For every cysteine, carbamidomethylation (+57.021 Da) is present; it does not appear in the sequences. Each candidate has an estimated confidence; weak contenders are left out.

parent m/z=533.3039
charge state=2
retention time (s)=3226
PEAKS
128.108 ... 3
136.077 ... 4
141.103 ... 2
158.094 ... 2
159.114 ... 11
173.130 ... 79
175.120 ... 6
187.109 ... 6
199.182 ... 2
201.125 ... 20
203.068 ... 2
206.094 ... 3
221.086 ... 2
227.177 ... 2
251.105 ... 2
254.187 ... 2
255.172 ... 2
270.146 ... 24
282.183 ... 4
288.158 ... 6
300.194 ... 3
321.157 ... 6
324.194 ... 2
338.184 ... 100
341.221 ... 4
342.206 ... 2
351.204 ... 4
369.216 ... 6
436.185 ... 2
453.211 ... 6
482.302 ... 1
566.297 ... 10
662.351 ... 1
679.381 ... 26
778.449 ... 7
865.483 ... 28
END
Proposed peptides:
1. SLSVLLDYR, 0.99
Modified residues: none | Theoretical neutral mass: 1064.5866 Da | Matched intensity: 93% | Cleavages seen: 7 of 8 | Protein match: Cell division cycle and apoptosis regulator protein 1 (CCAR1, Q8IX12) | Residues: 748-756 | Protein's organism: Homo sapiens | Precursor neutral mass: 1064.593 Da | Order not shown by the fragments: S1-L2
Annotated peaks: y1 (175.12), y2 (338.18), y3 (453.21), y4 (566.30), y5 (679.38), y6 (778.45), y7 (865.48), b2 (201.13), b3 (288.16), y1-NH3 (158.09), y2-NH3 (321.16), y3-NH3 (436.19), y5-NH3 (662.35), b3-H2O (270.15), b4-H2O (369.22), b5-H2O (482.30), a2 (173.13), int SV-CO (159.11), int SV (187.11), int LL-CO (199.18), int LL (227.18), int LSV-H2O (282.18), int LSV (300.19), int LLD (342.21), immonium Y (136.08)

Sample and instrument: Origin (species): Homo sapiens. Note that fragmentation was by HCD.